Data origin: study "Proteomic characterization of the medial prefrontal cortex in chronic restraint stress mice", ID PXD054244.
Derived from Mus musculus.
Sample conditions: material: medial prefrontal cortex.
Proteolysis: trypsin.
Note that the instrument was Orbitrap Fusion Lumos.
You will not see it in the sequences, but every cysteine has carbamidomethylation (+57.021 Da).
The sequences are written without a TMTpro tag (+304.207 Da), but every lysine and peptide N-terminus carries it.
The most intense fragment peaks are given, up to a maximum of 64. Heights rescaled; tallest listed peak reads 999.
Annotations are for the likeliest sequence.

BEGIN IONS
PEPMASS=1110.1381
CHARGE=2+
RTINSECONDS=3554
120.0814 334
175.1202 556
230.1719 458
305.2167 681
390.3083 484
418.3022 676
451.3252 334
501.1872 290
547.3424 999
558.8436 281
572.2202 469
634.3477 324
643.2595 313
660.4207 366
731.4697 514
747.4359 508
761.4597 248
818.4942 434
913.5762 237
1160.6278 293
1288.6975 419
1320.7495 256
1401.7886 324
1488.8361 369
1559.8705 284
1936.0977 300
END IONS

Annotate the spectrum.
175.1202 is y1, 634.3477 is y6, 747.4359 is y7, 1160.6278 is y11, 1288.6975 is y12, 1401.7886 is y13, 418.3022 is b1, 547.3424 is b2, 660.4207 is b3, 731.4697 is b4, 818.4942 is b5, 913.5762 is b6-H2O, 390.3083 is a1, 305.2167 is whole tag

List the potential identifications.
LELASLQGLNEILASSTR (almost certain, 99%)

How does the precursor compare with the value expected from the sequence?
Theoretical m/z 1110.1320; mass error +5.5 ppm.